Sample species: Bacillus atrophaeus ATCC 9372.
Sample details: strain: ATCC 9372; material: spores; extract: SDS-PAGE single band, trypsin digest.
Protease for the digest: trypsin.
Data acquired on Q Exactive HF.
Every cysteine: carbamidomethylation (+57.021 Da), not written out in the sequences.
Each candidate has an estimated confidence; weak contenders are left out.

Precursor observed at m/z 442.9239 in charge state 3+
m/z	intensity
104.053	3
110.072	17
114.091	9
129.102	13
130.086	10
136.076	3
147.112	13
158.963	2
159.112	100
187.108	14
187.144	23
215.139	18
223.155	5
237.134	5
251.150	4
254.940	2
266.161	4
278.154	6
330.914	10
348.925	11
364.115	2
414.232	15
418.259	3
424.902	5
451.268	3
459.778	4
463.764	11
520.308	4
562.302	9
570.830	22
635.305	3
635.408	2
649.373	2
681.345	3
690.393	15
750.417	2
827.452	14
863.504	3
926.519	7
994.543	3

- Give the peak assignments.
  147.112 [y1], 278.154 [y2], 562.302 [y5], 690.393 [y6], 827.452 [y7], 414.232 [y7^2+], 926.519 [y8], 463.764 [y8^2+], 520.308 [y9^2+], 570.830 [y10^2+], 187.108 [b2], 129.102 [y1-H2O], 130.086 [y1-NH3], 159.112 [a2], 187.144 [int TL-CO], 215.139 [int TL], 237.134 [int VH], 266.161 [int HK], 451.268 [int TLVH], 104.053 [M immonium], 110.072 [H immonium]

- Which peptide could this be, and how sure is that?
  SVTLVHKGNIMK, secure